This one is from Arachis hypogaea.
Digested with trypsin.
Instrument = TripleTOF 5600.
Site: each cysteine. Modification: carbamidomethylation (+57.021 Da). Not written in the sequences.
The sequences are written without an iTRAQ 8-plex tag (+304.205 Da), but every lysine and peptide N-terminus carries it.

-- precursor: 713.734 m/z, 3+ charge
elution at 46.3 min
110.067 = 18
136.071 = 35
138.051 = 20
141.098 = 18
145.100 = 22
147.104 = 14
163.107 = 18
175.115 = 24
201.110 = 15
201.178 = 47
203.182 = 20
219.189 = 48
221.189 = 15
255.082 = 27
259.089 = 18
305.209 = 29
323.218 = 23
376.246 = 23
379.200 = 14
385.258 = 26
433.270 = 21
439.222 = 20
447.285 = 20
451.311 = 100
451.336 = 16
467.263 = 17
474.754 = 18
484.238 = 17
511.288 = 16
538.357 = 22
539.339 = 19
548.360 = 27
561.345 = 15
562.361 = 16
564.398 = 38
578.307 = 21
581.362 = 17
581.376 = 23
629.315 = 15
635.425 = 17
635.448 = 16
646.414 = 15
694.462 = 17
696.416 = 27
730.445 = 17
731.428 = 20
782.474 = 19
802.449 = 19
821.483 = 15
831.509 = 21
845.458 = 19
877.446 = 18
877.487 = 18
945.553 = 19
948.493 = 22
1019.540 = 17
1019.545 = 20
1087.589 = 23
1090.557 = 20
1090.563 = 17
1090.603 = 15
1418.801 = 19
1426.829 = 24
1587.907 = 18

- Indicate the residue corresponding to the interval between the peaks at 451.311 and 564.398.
  Observed difference: 113.087. Matching residue: leucine or isoleucine (L/I). Residue mass: 113.084.

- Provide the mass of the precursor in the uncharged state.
  (m/z − 1.00728) × 3 = 2138.180 Da.

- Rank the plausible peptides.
  ASDIEGAAAVLDSAIK, probability 99%

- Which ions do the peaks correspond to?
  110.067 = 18 ?
136.071 = 35 ?
138.051 = 20 ?
141.098 = 18 ?
145.100 = 22 ?
147.104 = 14 ?
163.107 = 18 ?
175.115 = 24 ?
201.110 = 15 ?
201.178 = 47 ?
203.182 = 20 ?
219.189 = 48 ?
221.189 = 15 ?
255.082 = 27 ?
259.089 = 18 ?
305.209 = 29 intact tag
323.218 = 23 ?
376.246 = 23 b1
379.200 = 14 ?
385.258 = 26 ?
433.270 = 21 ?
439.222 = 20 ?
447.285 = 20 ?
451.311 = 100 y1
451.336 = 16 ?
467.263 = 17 ?
474.754 = 18 ?
484.238 = 17 ?
511.288 = 16 ?
538.357 = 22 ?
539.339 = 19 ?
548.360 = 27 ?
561.345 = 15 ?
562.361 = 16 ?
564.398 = 38 y2
578.307 = 21 b3
581.362 = 17 ?
581.376 = 23 ?
629.315 = 15 ?
635.425 = 17 ?
635.448 = 16 y3
646.414 = 15 ?
694.462 = 17 ?
696.416 = 27 ?
730.445 = 17 ?
731.428 = 20 ?
782.474 = 19 ?
802.449 = 19 ?
821.483 = 15 ?
831.509 = 21 ?
845.458 = 19 ?
877.446 = 18 b6
877.487 = 18 ?
945.553 = 19 ?
948.493 = 22 b7
1019.540 = 17 b8
1019.545 = 20 ?
1087.589 = 23 ?
1090.557 = 20 ?
1090.563 = 17 b9
1090.603 = 15 ?
1418.801 = 19 ?
1426.829 = 24 ?
1587.907 = 18 ?

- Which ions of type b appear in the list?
  b1, b3, b6, b7, b8 and b9.